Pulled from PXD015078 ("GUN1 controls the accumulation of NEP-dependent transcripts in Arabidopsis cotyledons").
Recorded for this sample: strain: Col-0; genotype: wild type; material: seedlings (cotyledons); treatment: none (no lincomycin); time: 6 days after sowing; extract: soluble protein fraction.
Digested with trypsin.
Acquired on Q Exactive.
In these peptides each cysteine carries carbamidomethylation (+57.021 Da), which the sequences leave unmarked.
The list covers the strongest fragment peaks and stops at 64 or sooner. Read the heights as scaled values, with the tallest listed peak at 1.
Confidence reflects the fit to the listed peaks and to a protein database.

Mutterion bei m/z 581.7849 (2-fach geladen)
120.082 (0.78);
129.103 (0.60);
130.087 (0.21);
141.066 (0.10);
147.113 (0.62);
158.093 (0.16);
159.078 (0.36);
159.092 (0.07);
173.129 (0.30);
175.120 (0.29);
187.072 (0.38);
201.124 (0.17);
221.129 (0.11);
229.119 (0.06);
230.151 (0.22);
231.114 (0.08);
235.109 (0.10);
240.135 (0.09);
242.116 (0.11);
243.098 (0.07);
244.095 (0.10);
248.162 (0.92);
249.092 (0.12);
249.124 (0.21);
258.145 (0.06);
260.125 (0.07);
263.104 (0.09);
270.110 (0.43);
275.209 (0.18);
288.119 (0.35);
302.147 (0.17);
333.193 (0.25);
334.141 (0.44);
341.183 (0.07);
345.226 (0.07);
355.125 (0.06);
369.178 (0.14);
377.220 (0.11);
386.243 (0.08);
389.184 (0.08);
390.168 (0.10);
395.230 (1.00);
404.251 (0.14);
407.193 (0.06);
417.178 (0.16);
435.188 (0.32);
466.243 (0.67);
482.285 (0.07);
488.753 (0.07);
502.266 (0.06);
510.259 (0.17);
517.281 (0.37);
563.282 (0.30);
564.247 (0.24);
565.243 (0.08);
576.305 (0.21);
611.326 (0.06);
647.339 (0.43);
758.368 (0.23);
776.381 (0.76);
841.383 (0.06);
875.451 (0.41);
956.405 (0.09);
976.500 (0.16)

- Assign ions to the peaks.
  129.103 [y1-H2O], 130.087 [y1-NH3], 147.113 [y1], 159.078 [a2], 187.072 [b2], 244.095 [int AGD], 260.125 [a3], 270.110 [b3-H2O], 275.209 [y2], 288.119 [b3], 369.178 [b4-H2O], 386.243 [y3-H2O], 404.251 [y3], 488.753 [y9++], 576.305 [y5], 647.339 [y6], 758.368 [y7-H2O], 776.381 [y7], 875.451 [y8], 976.500 [y9]

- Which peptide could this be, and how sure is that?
  DATVEAGDEKK - very high, 99%

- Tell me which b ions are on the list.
  b2 and b3.

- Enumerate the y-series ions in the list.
  y1, y2, y3, y5, y6, y7, y8 and y9.

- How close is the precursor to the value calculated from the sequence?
  Computed m/z 581.7829, giving +3.4 ppm error.